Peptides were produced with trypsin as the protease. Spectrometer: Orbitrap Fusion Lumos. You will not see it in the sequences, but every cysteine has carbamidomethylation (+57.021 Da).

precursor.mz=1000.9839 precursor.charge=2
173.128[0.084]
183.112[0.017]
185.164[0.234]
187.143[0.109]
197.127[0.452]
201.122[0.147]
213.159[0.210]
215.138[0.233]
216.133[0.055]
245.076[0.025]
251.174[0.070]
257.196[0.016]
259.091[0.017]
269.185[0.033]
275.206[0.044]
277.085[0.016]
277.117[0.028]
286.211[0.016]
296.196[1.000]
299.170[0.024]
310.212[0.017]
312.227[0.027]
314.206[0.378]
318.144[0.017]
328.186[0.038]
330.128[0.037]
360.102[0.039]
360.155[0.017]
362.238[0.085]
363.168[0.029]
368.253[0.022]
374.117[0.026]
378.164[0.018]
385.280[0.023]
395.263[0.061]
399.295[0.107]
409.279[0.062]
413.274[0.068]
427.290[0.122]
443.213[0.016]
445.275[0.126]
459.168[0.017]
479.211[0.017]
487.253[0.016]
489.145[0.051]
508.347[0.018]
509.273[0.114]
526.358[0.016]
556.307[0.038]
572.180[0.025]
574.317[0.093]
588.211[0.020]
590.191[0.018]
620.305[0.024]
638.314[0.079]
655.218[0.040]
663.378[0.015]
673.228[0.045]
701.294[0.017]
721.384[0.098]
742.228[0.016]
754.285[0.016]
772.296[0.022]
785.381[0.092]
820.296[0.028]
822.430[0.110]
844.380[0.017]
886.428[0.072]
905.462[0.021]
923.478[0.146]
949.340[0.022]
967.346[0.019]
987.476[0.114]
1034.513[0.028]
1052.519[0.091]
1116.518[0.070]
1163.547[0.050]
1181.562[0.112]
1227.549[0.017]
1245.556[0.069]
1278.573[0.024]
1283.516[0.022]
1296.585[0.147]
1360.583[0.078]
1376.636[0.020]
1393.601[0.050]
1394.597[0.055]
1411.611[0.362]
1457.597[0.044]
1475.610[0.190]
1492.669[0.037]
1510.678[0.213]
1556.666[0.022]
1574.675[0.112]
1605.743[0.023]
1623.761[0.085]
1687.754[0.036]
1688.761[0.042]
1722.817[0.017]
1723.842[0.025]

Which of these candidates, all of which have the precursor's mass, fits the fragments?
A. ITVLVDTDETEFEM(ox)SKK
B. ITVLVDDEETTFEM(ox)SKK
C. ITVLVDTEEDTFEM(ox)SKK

B: ITVLVDDEETTFEM(ox)SKK. Matched b and y fragment ions: 14 for A, 18 for B and 15 for C.

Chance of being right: 0.99
Peak labels: 173.13 (TV-CO internal); 183.11 (TV-H2O internal); 185.16 (VL-CO internal); 187.14 (a_2); 197.13 (b_2-H2O); 201.12 (TV internal); 213.16 (VL internal); 215.14 (b_2); 216.13 (SK internal); 245.08 (DE internal); 257.20 (y_2-H2O); 259.09 (EE internal); 275.21 (y_2); 277.09 (EM(ox) internal); 277.12 (FE internal); 286.21 (a_3); 296.20 (b_3-H2O); 312.23 (VLV internal); 314.21 (b_3); 328.19 (LVD internal); 330.13 (VDD internal); 360.10 (DDE internal); 360.16 (TFE-H2O internal); 362.24 (y_3); 363.17 (M(ox)SK internal); 374.12 (DEE internal); 378.16 (TFE internal); 399.30 (a_4); 409.28 (b_4-H2O); 413.27 (TVLV internal); 427.29 (b_4); 443.21 (LVDD internal); 445.28 (y_4-CH4SO); 459.17 (VDDE internal); 479.21 (ETTF internal); 489.15 (DDEE internal); 508.35 (b_5-H2O); 509.27 (y_4); 526.36 (b_5); 574.32 (y_5-CH4SO); 620.31 (y_5-H2O); 638.31 (y_5); 721.38 (y_6-CH4SO); 785.38 (y_6); 822.43 (y_7-CH4SO); 844.38 (y_14^2); 886.43 (y_7); 923.48 (y_8-CH4SO); 987.48 (y_8); 1052.52 (y_9-CH4SO); 1116.52 (y_9); 1181.56 (y_10-CH4SO); 1227.55 (y_10-H2O); 1245.56 (y_10); 1296.59 (y_11-CH4SO); 1360.58 (y_11); 1411.61 (y_12-CH4SO); 1457.60 (y_12-H2O); 1475.61 (y_12); 1510.68 (y_13-CH4SO); 1556.67 (y_13-H2O); 1574.68 (y_13); 1623.76 (y_14-CH4SO); 1687.75 (y_14); 1688.76 (y_14+i)